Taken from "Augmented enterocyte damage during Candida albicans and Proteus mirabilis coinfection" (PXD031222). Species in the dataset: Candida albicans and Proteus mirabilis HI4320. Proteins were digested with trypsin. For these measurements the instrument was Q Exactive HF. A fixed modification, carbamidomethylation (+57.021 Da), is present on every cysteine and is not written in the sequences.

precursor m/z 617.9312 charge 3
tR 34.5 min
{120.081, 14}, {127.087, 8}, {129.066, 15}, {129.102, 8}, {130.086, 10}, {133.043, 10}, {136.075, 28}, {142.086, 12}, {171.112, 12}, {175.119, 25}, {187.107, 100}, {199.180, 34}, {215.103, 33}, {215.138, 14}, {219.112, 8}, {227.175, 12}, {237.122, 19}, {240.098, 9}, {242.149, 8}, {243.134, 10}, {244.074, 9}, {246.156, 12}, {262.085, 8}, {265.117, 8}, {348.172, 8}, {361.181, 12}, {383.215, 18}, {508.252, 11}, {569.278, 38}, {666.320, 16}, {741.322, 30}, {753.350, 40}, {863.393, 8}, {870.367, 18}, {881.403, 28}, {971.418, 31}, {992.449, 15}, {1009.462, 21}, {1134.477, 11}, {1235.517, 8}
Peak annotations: 175.119 is y1 +R, 246.156 is y2 +A, 383.215 is y3 +H, 569.278 is y5 +GE, 741.322 is y7 +GD, 870.367 is y8 +E, 971.418 is y9 +T, 1134.477 is y10 +Y, 1235.517 is y11 +T, 215.103 is b2 +DV, 187.107 is a2, 215.138 is IE-CO internal, 237.122 is TY-CO internal, 243.134 is IE internal, 244.074 is CT-H2O internal, 262.085 is CT internal, 265.117 is TY internal, 133.043 is imm. C(cam), 136.075 is imm. Y
What it could be:
- DVIECTYTEGDGEHAR	very high, 99%
Modifications: only the fixed ones
Elemental formula: C75H114N22O31S
Calculated monoisotopic mass: 1850.7741 Da
Share of listed intensity explained: 58%
Cleavages seen: 10 of 15
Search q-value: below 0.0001
Protein match: Malate dehydrogenase (mdh, B4F2A1)
Measured neutral mass: 1850.772 Da
Order not fixed by the main ion series: D1-V2, I3-C5, G10-D11, G12-E13
Likely also present: LLQQSGTFGER [z=2] - 227.175 is b2, 361.181 is y3, 508.252 is y4, 666.320 is y6, 753.350 is y7, 1009.462 is y9